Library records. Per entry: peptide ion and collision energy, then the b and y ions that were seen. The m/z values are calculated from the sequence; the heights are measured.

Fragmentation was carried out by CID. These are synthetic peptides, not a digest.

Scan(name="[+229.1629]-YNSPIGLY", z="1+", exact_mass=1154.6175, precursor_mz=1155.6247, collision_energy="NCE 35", peak_list={562.32: (4, "y5"), 594.31: (54, "b3"), 691.36: (20, "b4"), 804.45: (42, "b5"), 861.47: (62, "b6"), 974.55: (100, "b7")})

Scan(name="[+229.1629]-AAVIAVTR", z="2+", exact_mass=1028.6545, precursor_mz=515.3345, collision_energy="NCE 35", peak_list={175.12: (32, "y1"), 276.17: (7, "y2"), 301.21: (31, "b1"), 372.24: (23, "b2"), 375.24: (3, "y3"), 446.27: (12, "y4"), 471.31: (47, "b3"), 559.36: (25, "y5"), 584.40: (50, "b4"), 655.43: (100, "b5"), 658.42: (33, "y6"), 729.46: (57, "y7"), 754.50: (79, "b6"), 855.55: (42, "b7")})

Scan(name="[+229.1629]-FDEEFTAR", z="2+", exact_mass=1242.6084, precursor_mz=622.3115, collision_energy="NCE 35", peak_list={175.12: (2, "y1"), 246.16: (3, "y2"), 312.16: (1, "y5++"), 347.20: (2, "y3"), 376.68: (8, "y6++"), 377.24: (11, "b1"), 492.27: (100, "b2"), 494.27: (58, "y4"), 750.35: (67, "b4"), 752.36: (77, "y6"), 867.38: (23, "y7"), 897.42: (28, "b5"), 998.47: (21, "b6"), 1069.50: (22, "b7")})

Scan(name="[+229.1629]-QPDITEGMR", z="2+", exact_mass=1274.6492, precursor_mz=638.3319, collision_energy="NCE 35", peak_list={358.23: (59, "b1"), 363.18: (31, "y3"), 455.28: (2, "b2"), 459.72: (3, "y8++"), 492.22: (3, "y4"), 570.31: (84, "b3"), 593.27: (6, "y5"), 683.39: (11, "b4"), 706.36: (92, "y6"), 784.44: (8, "b5"), 821.38: (2, "y7"), 913.48: (34, "b6"), 918.43: (100, "y8"), 970.50: (11, "b7"), 1101.54: (11, "b8")})

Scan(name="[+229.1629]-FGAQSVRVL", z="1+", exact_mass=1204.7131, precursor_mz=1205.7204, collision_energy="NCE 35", peak_list={377.24: (5, "b1"), 387.27: (2, "y3"), 434.26: (10, "b2"), 486.34: (5, "y4"), 505.30: (18, "b3"), 573.37: (5, "y5"), 633.36: (45, "b4"), 701.43: (3, "y6"), 720.39: (51, "b5"), 772.47: (4, "y7"), 819.46: (50, "b6"), 829.49: (9, "y8"), 975.56: (100, "b7"), 1074.63: (47, "b8")})

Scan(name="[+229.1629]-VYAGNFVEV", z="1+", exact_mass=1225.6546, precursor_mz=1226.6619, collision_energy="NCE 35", peak_list={492.30: (15, "b2"), 563.34: (17, "b3"), 607.31: (3, "y5"), 620.36: (10, "b4"), 734.40: (36, "b5"), 735.37: (5, "y7"), 881.47: (80, "b6"), 898.43: (6, "y8"), 980.54: (93, "b7"), 1109.58: (100, "b8")})

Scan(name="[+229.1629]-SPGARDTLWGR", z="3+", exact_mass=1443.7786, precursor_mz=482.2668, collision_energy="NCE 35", peak_list={175.12: (13, "y1"), 232.14: (10, "y2"), 266.16: (3, "y4++"), 316.68: (1, "y5++"), 317.20: (28, "b1"), 349.71: (34, "b5++"), 407.22: (63, "b6++"), 414.26: (1, "b2"), 418.22: (58, "y3"), 452.24: (4, "y7++"), 457.75: (17, "b7++"), 471.28: (31, "b3"), 514.29: (44, "b8++"), 516.27: (4, "y9++"), 531.30: (28, "y4"), 542.31: (35, "b4"), 564.80: (52, "y10++"), 607.33: (68, "b9++"), 632.35: (62, "y5"), 635.84: (100, "b10++"), 747.38: (35, "y6"), 1027.57: (3, "b8")})

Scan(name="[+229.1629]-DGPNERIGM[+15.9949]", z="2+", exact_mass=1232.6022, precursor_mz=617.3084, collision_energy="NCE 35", peak_list={345.20: (100, "b1"), 449.73: (22, "b6++"), 492.26: (33, "y4"), 534.79: (33, "b8++"), 742.36: (22, "b5"), 889.42: (78, "y8")})

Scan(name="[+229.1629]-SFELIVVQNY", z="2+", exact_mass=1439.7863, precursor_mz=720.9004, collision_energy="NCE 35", peak_list={296.12: (20, "y2"), 424.18: (29, "y3"), 464.27: (1, "b2"), 523.25: (36, "y4"), 593.31: (3, "b3"), 622.32: (41, "y5"), 706.40: (10, "b4"), 735.40: (4, "y6"), 819.48: (68, "b5"), 848.49: (1, "y7"), 918.55: (100, "b6"), 1017.62: (84, "b7"), 1145.68: (32, "b8")})

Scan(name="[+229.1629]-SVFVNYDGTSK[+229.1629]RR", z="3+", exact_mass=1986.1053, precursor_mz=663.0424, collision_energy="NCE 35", peak_list={317.20: (2, "b1"), 344.74: (2, "y3++"), 416.27: (3, "b2"), 467.29: (100, "y6++"), 563.34: (10, "b3"), 712.89: (1, "y10++"), 775.51: (1, "y4"), 776.45: (5, "b5"), 786.43: (4, "y11++"), 828.95: (4, "b11++"), 835.96: (1, "y12++"), 876.56: (5, "y5"), 907.00: (43, "b12++"), 933.58: (2, "y6"), 939.51: (2, "b6"), 1054.54: (57, "b7")})

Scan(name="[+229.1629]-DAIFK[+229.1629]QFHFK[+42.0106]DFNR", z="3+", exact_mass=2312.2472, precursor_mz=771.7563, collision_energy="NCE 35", peak_list={345.20: (13, "b1"), 416.23: (7, "b2"), 436.23: (39, "y3"), 503.25: (6, "y7++"), 517.33: (10, "b5++"), 529.32: (8, "b3"), 551.26: (5, "y4"), 576.78: (1, "y8++"), 581.36: (14, "b6++"), 640.81: (16, "y9++"), 654.89: (11, "b7++"), 676.39: (7, "b4"), 721.36: (11, "y5"), 723.42: (34, "b8++"), 796.95: (11, "b9++"), 819.44: (6, "y10++"), 868.43: (17, "y6"), 882.01: (12, "b10++"), 892.98: (13, "y11++"), 939.52: (100, "b11++"), 949.52: (7, "y12++"), 985.04: (29, "y13++"), 1005.49: (15, "y7"), 1013.05: (2, "b12++"), 1033.64: (5, "b5"), 1070.08: (15, "b13++"), 1152.56: (6, "y8"), 1161.70: (3, "b6"), 1280.62: (3, "y9"), 1308.77: (2, "b7")})